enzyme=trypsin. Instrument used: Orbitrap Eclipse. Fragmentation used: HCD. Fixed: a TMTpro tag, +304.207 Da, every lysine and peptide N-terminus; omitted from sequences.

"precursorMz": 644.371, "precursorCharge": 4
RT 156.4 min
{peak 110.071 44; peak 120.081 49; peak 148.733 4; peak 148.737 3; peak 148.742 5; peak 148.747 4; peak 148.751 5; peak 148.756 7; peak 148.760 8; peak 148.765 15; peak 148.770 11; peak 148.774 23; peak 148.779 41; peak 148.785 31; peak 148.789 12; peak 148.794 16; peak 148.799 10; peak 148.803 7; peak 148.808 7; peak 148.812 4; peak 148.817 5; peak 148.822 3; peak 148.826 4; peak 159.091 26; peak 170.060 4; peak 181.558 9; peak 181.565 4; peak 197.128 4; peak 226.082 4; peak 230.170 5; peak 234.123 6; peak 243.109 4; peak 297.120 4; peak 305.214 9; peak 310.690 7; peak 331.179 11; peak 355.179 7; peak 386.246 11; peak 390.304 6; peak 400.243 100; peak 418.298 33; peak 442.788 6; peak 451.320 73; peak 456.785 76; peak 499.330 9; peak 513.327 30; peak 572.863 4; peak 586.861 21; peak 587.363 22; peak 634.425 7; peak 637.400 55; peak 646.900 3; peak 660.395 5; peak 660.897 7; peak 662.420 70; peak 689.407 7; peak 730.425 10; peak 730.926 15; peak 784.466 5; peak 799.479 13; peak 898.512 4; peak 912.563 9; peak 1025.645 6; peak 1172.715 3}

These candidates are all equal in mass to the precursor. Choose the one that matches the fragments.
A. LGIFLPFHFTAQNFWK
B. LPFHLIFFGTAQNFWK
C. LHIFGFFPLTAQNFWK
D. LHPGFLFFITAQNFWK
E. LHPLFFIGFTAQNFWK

Answer: B

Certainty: 99%
Assigned peaks:
y1 451.320
y2 637.400
y3 784.466
y4 898.512
b1 418.298
b3 662.420
b4 799.479
b4++ 400.243
b5 912.563
b5++ 456.785
b6 1025.645
b6++ 513.327
b7 1172.715
b7++ 586.861
b8++ 660.395
y2-NH3++ 310.690
b10-H2O++ 730.425
a1 390.304
a3 634.425
int. QN 243.109
Imm-H 110.071
Imm-F 120.081
Imm-W 159.091
intact tag 305.214
b7++ iso1 587.363
b8++ iso1 660.897
b10-H2O++ iso1 730.926